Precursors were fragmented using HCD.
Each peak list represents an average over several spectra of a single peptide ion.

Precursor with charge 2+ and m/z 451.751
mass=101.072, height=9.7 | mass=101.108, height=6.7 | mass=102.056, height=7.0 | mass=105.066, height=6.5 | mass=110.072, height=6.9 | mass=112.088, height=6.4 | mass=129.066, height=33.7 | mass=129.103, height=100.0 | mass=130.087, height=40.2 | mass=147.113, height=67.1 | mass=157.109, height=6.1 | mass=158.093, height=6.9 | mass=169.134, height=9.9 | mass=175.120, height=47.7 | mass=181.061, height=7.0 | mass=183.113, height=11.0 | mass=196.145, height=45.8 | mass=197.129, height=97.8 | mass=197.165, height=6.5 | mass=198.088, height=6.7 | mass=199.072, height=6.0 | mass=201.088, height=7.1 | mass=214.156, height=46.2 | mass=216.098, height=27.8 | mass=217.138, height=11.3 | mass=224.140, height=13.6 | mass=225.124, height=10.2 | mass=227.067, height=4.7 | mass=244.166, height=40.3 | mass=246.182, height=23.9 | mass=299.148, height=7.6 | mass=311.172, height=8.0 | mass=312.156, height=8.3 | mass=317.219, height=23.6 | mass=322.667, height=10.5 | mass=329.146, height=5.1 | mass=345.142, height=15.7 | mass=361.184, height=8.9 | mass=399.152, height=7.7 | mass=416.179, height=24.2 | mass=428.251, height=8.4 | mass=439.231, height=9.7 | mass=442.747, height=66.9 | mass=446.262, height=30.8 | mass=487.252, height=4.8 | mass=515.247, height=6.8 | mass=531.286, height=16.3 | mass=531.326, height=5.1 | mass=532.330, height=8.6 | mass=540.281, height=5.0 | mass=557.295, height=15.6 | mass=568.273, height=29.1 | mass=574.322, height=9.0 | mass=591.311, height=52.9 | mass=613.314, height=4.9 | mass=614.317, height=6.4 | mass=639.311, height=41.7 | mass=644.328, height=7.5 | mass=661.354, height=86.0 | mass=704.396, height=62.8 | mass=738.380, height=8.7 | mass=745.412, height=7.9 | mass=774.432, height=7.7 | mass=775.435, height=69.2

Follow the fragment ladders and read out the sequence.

Given a precursor m/z of 451.751 and a charge of 2+, the neutral mass equals 901.487 Da.

Start at 19.018 (water plus a proton) and follow the y series from the C-terminus:
y1 147.113: +128.095 = K
y2 246.182: +99.069 = V
y3 317.219: +71.037 = A
y4 446.262: +129.043 = E
y5 574.322: +128.060 = Q
y6 661.354: +87.032 = S
y7 774.432: +113.078 = L/I
From the last y ion up to MH+: 128.06 = Q

Match = QISQEAVK, mass (calc.) = 901.487 Da. These steps cannot tell L from I.

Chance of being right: 99%
Assigned peaks:
* 147.113 = y(1)
* 246.182 = y(2)
* 317.219 = y(3)
* 446.262 = y(4)
* 574.322 = y(5)
* 661.354 = y(6)
* 774.432 = y(7)
* 129.103 = y(1)-H2O
* 130.087 = y(1)-NH3
* 428.251 = y(4)-H2O
* 557.295 = y(5)-NH3
* 644.328 = y(6)-NH3
* 322.667 = y(6)-NH3^2
* 224.140 = b(2)-H2O
* 225.124 = b(2)-NH3
* 311.172 = b(3)-H2O
* 312.156 = b(3)-NH3
* 439.231 = b(4)-H2O
* 568.273 = b(5)-H2O
* 639.311 = b(6)-H2O
* 738.380 = b(7)-H2O
* 101.072 = a(1)
* 214.156 = a(2)
* 442.747 = precursor-H2O^2
* 198.088 = int(SQ-H2O)
* 201.088 = int(EA)
* 216.098 = int(SQ)
* 329.146 = int(QEA)
* 345.142 = int(SQE)
* 416.179 = int(SQEA)
* 101.108 = imm. K
* 102.056 = imm. E